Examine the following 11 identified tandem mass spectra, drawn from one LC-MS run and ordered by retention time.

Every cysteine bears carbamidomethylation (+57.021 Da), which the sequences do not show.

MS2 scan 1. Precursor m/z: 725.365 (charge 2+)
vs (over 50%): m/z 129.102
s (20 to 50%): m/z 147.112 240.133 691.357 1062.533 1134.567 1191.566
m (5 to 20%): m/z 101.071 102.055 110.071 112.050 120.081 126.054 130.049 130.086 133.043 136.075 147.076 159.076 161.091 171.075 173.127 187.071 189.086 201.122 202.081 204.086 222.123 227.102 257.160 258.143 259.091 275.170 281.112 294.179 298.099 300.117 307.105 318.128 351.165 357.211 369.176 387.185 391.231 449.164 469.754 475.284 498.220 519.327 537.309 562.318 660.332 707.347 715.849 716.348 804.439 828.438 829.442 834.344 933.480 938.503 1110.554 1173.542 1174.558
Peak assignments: 147.112: y1, 275.170: y2, 475.284: y4, 562.318: y5, 691.357: y6, 804.439: y7, 933.480: y8, 1062.533: y9, 1191.566: y10, 660.332: y11++, 258.143: b2, 387.185: b3, 129.102: y1-H2O, 130.086: y1-NH3, 257.160: y2-H2O, 1173.542: y10-H2O, 240.133: b2-H2O, 369.176: b3-H2O, 498.220: b4-H2O, 102.055: a1, 715.849: precursor-H2O++, 716.348: precursor-NH3++, 173.127: int. SL-CO, 201.122: int. SL, 259.091: int. EE, 101.071: Q immonium
Candidates:
- EKEEELESSLQK selected as M+1, probability 0.99
Modified residues: none | Explained intensity: 58%

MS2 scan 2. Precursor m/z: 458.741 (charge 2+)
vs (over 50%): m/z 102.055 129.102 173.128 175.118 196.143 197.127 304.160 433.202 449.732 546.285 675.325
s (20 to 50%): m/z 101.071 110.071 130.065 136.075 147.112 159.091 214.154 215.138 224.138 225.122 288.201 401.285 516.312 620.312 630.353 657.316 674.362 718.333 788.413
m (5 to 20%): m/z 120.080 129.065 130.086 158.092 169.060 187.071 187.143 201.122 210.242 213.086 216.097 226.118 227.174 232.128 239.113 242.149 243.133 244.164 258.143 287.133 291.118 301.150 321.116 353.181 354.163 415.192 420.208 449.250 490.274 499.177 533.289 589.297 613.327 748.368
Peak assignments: 175.118: y1, 304.160: y2, 433.202: y3, 546.285: y4, 675.325: y5, 788.413: y6, 242.149: b2, 158.092: y1-NH3, 287.133: y2-NH3, 415.192: y3-H2O, 657.316: y5-H2O, 224.138: b2-H2O, 225.122: b2-NH3, 353.181: b3-H2O, 354.163: b3-NH3, 101.071: a1, 214.154: a2, 449.732: precursor-H2O++, 215.138: int. LE-CO, 243.133: int. LE, 102.055: E immonium
Candidates:
- QLELEER, probability 0.99
Modified residues: none | Explained intensity: 45%

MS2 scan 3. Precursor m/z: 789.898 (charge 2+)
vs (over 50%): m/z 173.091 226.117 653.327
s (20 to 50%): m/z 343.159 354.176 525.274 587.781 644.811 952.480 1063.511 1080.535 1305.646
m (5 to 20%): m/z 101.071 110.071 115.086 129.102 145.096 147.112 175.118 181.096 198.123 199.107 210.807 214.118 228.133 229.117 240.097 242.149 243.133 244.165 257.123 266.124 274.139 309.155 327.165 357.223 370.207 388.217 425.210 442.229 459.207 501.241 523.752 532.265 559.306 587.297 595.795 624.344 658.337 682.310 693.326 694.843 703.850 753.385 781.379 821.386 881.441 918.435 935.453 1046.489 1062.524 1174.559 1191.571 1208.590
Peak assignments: 388.217: y3, 525.274: y4, 624.344: y5, 753.385: y6, 881.441: y7, 952.480: y8, 1080.535: y9, 1208.590: y10, 1305.646: y11, 653.327: y11++, 703.850: y12++, 173.091: b2, 274.139: b3, 1191.571: b11, 242.149: y2-H2O, 243.133: y2-NH3, 370.207: y3-H2O, 935.453: y8-NH3, 1062.524: y9-H2O, 1063.511: y9-NH3, 595.795: y10-H2O++, 644.811: y11-NH3++, 694.843: y12-H2O++, 145.096: a2, 781.379: precursor-NH3++, 181.096: int. TP-H2O, 198.123: int. PQ-CO, 199.107: int. TP, 226.117: int. PQ, 229.117: int. EV, 257.123: int. QQ, 266.124: int. HQ, 309.155: int. TPQ-H2O, 327.165: int. TPQ, 354.176: int. PQQ, 425.210: int. PQQA, 682.310: int. PQQAQE, 101.071: Q immonium, 110.071: H immonium
Candidates:
- TATPQQAQEVHQQL, probability 0.99
Modified residues: none | Explained intensity: 70% | Termini: one end was not made by the enzyme

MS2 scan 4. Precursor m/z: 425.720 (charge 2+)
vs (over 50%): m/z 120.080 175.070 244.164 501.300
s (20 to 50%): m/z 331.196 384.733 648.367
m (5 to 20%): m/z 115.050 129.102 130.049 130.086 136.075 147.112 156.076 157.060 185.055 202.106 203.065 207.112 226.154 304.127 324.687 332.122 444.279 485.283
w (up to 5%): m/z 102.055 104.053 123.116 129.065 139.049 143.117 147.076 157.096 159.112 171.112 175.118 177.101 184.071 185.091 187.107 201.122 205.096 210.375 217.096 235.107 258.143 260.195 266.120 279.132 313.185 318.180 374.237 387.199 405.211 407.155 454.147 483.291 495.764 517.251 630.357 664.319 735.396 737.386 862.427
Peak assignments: 147.112: y1, 244.164: y2, 331.196: y3, 444.279: y4, 501.300: y5, 648.367: y6, 324.687: y6++, 735.396: y7, 203.065: b2, 407.155: b4, 129.102: y1-H2O, 130.086: y1-NH3, 226.154: y2-H2O, 313.185: y3-H2O, 483.291: y5-H2O, 630.357: y6-H2O, 185.055: b2-H2O, 332.122: b3-H2O, 175.070: a2, 143.117: int. GI-CO, 157.096: int. SP-CO, 171.112: int. GI, 177.101: int. FG-CO, 185.091: int. SP, 201.122: int. IS, 205.096: int. FG, 207.112: int. SF-CO, 217.096: int. SF-H2O, 235.107: int. SF, 258.143: int. GIS, 318.180: int. FGI, 405.211: int. SFGI, 120.080: F immonium
Candidates:
- DSFGISPK, probability 0.99
Modified residues: none | Explained intensity: 77% | Termini: one end was not made by the enzyme

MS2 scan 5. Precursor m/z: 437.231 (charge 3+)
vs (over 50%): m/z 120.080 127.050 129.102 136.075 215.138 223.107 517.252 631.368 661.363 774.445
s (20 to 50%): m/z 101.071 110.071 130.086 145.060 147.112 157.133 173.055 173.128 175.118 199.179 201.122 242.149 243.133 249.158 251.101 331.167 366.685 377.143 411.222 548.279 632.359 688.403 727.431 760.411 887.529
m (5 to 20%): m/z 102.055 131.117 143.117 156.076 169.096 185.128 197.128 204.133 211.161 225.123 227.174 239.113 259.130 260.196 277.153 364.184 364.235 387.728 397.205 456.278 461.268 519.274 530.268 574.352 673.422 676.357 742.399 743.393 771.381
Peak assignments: 147.112: y1, 411.222: y3, 548.279: y4, 661.363: y5, 774.445: y6, 387.728: y6++, 887.529: y7, 173.055: b2, 129.102: y1-H2O, 130.086: y1-NH3, 530.268: y4-H2O, 145.060: a2, 364.184: int. SYI, 364.235: int. ILH, 110.071: H immonium, 136.075: Y immonium
Candidates:
- GDSYIILHTYK, probability 0.99
Modified residues: none | Explained intensity: 31% | Termini: one end was not made by the enzyme

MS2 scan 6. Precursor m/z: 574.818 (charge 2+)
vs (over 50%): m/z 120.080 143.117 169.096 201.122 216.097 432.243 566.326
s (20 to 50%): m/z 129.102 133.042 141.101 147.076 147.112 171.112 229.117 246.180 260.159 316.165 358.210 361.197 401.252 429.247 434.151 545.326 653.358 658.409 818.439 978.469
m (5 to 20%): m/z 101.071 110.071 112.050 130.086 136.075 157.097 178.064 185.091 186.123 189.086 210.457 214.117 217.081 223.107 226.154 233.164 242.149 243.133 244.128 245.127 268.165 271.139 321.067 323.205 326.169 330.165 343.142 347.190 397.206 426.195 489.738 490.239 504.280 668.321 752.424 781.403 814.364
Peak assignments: 147.076: y1, 244.128: y2, 566.326: y5, 653.358: y6, 752.424: y7, 229.117: b2, 326.169: b3, 397.206: b4, 201.122: a2, 101.071: Q immonium
Candidates:
- DLPAVSPPKPQ, probability 0.99
Modified residues: none | Explained intensity: 17% | Termini: one end was not made by the enzyme

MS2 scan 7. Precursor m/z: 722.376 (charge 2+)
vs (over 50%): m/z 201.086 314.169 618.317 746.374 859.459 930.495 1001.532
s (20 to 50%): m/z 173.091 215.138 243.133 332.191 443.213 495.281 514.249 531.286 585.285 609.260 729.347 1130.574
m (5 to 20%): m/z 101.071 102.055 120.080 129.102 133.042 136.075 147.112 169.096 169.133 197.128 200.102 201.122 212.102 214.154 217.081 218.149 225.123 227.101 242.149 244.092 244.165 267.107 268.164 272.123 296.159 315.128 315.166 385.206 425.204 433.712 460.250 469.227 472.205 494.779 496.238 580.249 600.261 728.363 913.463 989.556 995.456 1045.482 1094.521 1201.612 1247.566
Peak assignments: 147.112: y1, 218.149: y2, 332.191: y3, 460.250: y4, 531.286: y5, 618.317: y6, 746.374: y7, 859.459: y8, 930.495: y9, 1001.532: y10, 1130.574: y11, 201.086: b2, 314.169: b3, 443.213: b4, 514.249: b5, 585.285: b6, 913.463: b9, 129.102: y1-H2O, 201.122: y2-NH3, 315.166: y3-NH3, 728.363: y7-H2O, 729.347: y7-NH3, 296.159: b3-H2O, 425.204: b4-H2O, 496.238: b5-H2O, 173.091: a2, 200.102: int. AQ, 214.154: int. LQ-CO, 215.138: int. EL-CO, 225.123: int. EL-H2O, 242.149: int. LQ, 243.133: int. EL, 272.123: int. EAA, 385.206: int. LEAA, 101.071: Q immonium, 102.055: E immonium
Candidates:
- AELEAALQSAQNAK, probability 0.99
Modified residues: none | Explained intensity: 76% | Termini: one end was not made by the enzyme

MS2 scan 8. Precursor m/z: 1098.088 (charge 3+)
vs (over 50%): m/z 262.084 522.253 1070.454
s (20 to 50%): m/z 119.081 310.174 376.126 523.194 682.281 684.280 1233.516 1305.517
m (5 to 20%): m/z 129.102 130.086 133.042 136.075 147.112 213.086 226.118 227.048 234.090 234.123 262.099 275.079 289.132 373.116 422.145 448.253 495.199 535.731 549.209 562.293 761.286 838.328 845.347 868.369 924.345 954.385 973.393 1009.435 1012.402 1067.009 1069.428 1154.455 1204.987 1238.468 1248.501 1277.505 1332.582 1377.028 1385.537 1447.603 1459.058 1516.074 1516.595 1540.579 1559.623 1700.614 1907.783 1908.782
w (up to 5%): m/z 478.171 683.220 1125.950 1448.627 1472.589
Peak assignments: 147.112: y1, 310.174: y2, 522.253: y4, 682.281: y5, 845.347: y6, 973.393: y7, 1070.454: y8, 535.731: y8++, 1233.516: y9, 1332.582: y10, 1447.603: y11, 868.369: y13++, 1907.783: y15, 954.385: y15++, 1125.950: y20++, 1154.455: y21++, 1204.987: y22++, 1248.501: y23++, 1305.517: y25++, 1385.537: y26++, 1459.058: y27++, 1516.074: y28++, 262.084: b2, 376.126: b3, 523.194: b4, 683.220: b5, 129.102: y1-H2O, 130.086: y1-NH3, 234.090: a2, 495.199: a4, 213.086: int. PD, 226.118: int. PQ, 275.079: int. CN, 289.132: int. CK, 373.116: int. CPD, 422.145: int. CNF, 549.209: int. PQYC, 761.286: int. PQYCPD, 133.042: C(cam) immonium, 136.075: Y immonium, 1908.782: y15 isotope
Candidates:
- TCNFCGGSTGGGGGN[+0.9840]GDCKDVYPQYCPDYK, probability 0.85
- something unlisted, probability 0.15
Modified residues: deamidation on N15 | Explained intensity: 77%

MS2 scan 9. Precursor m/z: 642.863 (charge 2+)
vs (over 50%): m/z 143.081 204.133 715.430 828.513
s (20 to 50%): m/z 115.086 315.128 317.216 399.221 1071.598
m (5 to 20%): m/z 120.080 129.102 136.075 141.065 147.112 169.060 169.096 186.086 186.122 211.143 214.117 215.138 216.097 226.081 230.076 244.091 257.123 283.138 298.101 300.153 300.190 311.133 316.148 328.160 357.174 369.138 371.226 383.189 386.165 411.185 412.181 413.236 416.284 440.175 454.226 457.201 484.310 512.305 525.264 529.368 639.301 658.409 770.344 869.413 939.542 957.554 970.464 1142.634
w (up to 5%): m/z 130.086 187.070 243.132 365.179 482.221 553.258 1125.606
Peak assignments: 147.112: y1, 204.133: y2, 317.216: y3, 416.284: y4, 529.368: y5, 658.409: y6, 715.430: y7, 828.513: y8, 957.554: y9, 1071.598: y10, 1142.634: y11, 143.081: b2, 214.117: b3, 328.160: b4, 457.201: b5, 129.102: y1-H2O, 130.086: y1-NH3, 300.190: y3-NH3, 939.542: y9-H2O, 1125.606: y11-NH3, 311.133: b4-NH3, 440.175: b5-NH3, 553.258: b6-NH3, 115.086: a2, 186.122: a3, 169.060: int. GE-H2O, 186.086: int. AN, 187.070: int. GE, 215.138: int. EI-CO, 216.097: int. NE-CO, 226.081: int. NE-H2O, 243.132: int. EI, 244.091: int. NE, 257.123: int. AAN, 300.153: int. EIG, 315.128: int. ANE, 357.174: int. NEI, 386.165: int. AANE, 399.221: int. GELV, 413.236: int. IGEL
Candidates:
- AAANEIGELVIGK, probability 0.99
Modified residues: none | Explained intensity: 79% | Termini: one end was not made by the enzyme

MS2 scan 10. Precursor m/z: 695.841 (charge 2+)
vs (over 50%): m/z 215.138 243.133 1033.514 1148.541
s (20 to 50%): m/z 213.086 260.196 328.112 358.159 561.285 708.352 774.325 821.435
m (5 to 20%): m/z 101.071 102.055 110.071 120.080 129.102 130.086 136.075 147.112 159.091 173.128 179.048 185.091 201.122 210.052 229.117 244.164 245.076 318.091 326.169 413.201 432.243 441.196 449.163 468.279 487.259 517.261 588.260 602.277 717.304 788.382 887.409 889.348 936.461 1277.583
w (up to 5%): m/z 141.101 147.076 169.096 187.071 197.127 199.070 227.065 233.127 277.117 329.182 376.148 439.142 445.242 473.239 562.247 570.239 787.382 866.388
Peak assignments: 147.112: y1, 260.196: y2, 432.243: y4, 561.285: y5, 708.352: y6, 821.435: y7, 936.461: y8, 1033.514: y9, 517.261: y9++, 1148.541: y10, 1277.583: y11, 243.133: b2, 358.159: b3, 570.239: b5, 129.102: y1-H2O, 130.086: y1-NH3, 215.138: a2, 185.091: int. DP-CO, 187.071: int. EG, 201.122: int. DL-CO, 213.086: int. DP, 227.065: int. ED-H2O, 229.117: int. DL, 245.076: int. ED, 277.117: int. FE, 326.169: int. PDL, 328.112: int. DPD, 441.196: int. DPDL, 449.163: int. FEGD, 473.239: int. PDLF, 602.277: int. PDLFE, 102.055: E immonium, 120.080: F immonium
Candidates:
- IEDPDLFEGDIK, probability 0.99
Modified residues: none | Explained intensity: 78% | Termini: one end was not made by the enzyme

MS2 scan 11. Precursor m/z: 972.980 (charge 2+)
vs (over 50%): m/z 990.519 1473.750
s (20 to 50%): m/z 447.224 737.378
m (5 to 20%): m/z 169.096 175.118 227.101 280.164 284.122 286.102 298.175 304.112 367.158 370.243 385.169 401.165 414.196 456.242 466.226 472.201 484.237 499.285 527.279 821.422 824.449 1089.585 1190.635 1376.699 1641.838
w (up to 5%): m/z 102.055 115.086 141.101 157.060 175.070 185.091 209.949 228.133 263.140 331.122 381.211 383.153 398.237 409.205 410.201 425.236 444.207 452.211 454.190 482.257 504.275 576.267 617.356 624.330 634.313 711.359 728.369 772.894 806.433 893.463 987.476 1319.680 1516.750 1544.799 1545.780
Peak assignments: 175.118: y1, 504.275: y4, 617.356: y5, 893.463: y7, 990.519: y8, 1089.585: y9, 1190.635: y10, 1319.680: y11, 1376.699: y12, 1473.750: y13, 737.378: y13++, 1544.799: y14, 772.894: y14++, 1641.838: y15, 821.422: y15++, 175.070: b2, 304.112: b3, 401.165: b4, 472.201: b5, 728.369: y13-H2O++, 157.060: b2-H2O, 286.102: b3-H2O, 383.153: b4-H2O, 454.190: b5-H2O, 444.207: a5, 141.101: int. PA-CO, 169.096: int. PA, 227.101: int. EP, 280.164: int. TVP-H2O, 284.122: int. PGE, 298.175: int. TVP, 385.169: int. SEPA, 452.211: int. PAPGE, 484.237: int. PGETV, 102.055: E immonium
Candidates:
- SSEPAPGETVPFELTVER, probability 0.99
Modified residues: none | Explained intensity: 70% | Termini: one end was not made by the enzyme

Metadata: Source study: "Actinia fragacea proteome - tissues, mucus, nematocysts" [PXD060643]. Species of origin: Actinia fragacea. Recorded for this sample: extract: SDT buffer protein extract, trypsin digest. enzyme=trypsin. Run on Q Exactive HF.